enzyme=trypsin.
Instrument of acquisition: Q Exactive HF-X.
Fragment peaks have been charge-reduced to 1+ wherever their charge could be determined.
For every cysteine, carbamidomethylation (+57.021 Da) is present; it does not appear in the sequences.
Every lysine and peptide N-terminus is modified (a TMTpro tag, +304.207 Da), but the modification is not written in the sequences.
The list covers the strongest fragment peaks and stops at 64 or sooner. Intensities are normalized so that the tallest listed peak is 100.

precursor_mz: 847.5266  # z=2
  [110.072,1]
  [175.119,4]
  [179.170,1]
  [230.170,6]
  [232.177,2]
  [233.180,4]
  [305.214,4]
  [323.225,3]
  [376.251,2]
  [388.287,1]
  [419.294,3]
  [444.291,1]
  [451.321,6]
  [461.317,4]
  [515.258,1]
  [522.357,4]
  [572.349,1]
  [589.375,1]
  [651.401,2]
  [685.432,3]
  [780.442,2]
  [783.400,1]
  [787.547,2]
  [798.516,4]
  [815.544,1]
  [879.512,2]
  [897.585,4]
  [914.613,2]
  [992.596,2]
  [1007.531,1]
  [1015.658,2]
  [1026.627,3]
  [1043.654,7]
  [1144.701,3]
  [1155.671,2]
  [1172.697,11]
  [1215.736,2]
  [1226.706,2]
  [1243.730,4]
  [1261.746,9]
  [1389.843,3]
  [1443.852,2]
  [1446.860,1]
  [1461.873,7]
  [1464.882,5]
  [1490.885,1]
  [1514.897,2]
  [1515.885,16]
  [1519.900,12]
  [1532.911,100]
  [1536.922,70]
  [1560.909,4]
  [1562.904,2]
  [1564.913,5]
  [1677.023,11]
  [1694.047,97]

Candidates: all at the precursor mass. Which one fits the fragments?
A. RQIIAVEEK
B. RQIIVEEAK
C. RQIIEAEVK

Choice B (RQIIVEEAK). b and y ions matched in the spectrum: 7 for A, 13 for B and 7 for C.

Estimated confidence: almost certain
Ions assigned: 451.321 y1+, 522.357 y2+, 651.401 y3+, 780.442 y4+, 879.512 y5+, 992.596 y6+, 461.317 b1+, 589.375 b2+, 815.544 b4+, 914.613 b5+, 1043.654 b6+, 1172.697 b7+, 1243.730 b8+, 1215.736 y8-H2O+, 572.349 b2-NH3+, 685.432 b3-NH3+, 798.516 b4-NH3+, 897.585 b5-NH3+, 1026.627 b6-NH3+, 1155.671 b7-NH3+, 1226.706 b8-NH3+, 787.547 a4+, 1015.658 a6+, 1144.701 a7+, 1694.047 prec+, 305.214 cleaved tag